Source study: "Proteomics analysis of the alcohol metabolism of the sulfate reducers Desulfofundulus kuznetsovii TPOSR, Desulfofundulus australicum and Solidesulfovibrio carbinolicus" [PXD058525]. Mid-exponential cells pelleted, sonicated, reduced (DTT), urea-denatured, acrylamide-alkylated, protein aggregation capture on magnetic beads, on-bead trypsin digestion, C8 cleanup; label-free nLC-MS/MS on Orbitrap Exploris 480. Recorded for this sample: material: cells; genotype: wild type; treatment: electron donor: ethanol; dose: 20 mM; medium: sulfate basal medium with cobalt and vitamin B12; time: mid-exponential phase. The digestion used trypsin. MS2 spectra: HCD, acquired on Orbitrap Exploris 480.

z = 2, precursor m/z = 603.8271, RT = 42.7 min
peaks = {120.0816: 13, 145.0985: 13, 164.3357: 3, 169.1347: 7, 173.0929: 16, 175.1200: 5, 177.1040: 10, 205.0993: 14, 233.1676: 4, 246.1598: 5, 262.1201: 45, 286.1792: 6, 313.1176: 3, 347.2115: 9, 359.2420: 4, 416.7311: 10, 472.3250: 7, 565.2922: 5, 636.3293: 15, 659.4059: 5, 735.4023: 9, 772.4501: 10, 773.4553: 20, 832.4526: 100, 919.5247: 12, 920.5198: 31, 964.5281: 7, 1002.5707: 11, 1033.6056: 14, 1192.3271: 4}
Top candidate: GFGLPVAGWFR (99%)
PTMs: none | Formula: C60H83N15O12 | Calculated monoisotopic mass: 1205.6346 Da | Precursor mass error: +4.2 ppm | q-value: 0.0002 | Protein match: asparagine synthase (glutamine-hydrolyzing) (asnB, A0A4P6HG57) | Residues: 566-576 | Precursor neutral mass: 1205.640 Da | Order not shown by the fragments: G1-F2, G8-F10
Assigned peaks: {"y7": 832.4526, "b3": 262.1201, "y5": 636.3293, "b2": 205.0993, "immonium F": 120.0816, "y9": 1002.5707, "y7++": 416.7311, "a2": 177.1040, "y6": 735.4023, "y4": 565.2922, "y1": 175.1200}
Probable second peptide in the scan: TAIFNWLLAR/2 at m/z 602.85, with b2 173.0929, y2 246.1598, b3 286.1792, y3 359.2420, y4 472.3250, y6 772.4501, y7 919.5247